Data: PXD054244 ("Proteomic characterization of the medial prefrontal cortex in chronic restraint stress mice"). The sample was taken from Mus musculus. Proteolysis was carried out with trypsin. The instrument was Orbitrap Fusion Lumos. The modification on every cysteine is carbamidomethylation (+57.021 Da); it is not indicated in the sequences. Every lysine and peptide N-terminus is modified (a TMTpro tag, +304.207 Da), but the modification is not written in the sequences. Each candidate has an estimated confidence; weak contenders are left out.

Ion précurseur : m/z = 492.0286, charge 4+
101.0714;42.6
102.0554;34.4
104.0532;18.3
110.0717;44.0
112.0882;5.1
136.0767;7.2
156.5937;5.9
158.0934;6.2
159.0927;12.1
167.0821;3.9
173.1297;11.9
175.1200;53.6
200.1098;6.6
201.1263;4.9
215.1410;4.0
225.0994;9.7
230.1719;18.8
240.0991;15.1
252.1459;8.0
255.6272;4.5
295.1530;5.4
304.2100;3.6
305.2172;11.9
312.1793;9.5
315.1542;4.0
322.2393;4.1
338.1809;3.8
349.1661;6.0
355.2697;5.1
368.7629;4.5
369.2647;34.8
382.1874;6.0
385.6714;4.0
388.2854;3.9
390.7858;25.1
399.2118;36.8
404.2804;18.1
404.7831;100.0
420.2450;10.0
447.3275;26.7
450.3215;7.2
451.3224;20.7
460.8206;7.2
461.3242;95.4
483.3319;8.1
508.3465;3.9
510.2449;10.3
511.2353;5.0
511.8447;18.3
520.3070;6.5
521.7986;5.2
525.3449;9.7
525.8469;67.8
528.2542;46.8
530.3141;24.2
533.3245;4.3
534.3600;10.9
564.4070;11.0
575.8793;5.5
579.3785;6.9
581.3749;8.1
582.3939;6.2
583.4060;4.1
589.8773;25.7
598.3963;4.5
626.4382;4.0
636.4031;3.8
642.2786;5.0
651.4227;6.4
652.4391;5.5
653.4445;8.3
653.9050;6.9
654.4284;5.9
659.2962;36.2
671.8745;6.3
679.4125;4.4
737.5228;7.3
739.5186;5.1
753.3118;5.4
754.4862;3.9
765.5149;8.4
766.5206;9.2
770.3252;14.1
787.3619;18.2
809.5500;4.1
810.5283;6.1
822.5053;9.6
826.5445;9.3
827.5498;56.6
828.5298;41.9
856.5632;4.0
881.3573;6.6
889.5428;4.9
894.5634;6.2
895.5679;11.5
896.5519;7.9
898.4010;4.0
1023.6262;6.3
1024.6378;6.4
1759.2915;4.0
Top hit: KALEQQMESHR
Certainty: very high
Modifications: only the fixed ones
Theoretical neutral mass: 1964.0759 Da
Precursor mass error: +4.8 ppm
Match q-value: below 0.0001
Stretches of unproven order: none
Peak identities:
Q immonium 101.0714
E immonium 102.0554
M immonium 104.0532
H immonium 110.0717
R-NH3 immonium 112.0882
y2^2+ 156.5937
y1-NH3 158.0934
y1 175.1200
y3^2+ 200.1098
SH internal 225.0994
y4-H2O^2+ 255.6272
y2-NH3 295.1530
cleaved tag 305.2172
y2 312.1793
b1^2+ 369.2647
y3-NH3 382.1874
y6-NH3^2+ 385.6714
y3 399.2118
b2^2+ 404.7831
b3^2+ 461.3242
y4-H2O 510.2449
b4^2+ 525.8469
y4 528.2542
b5^2+ 589.8773
b6^2+ 653.9050
y5 659.2962
b1 737.5228
y6-NH3 770.3252
y6 787.3619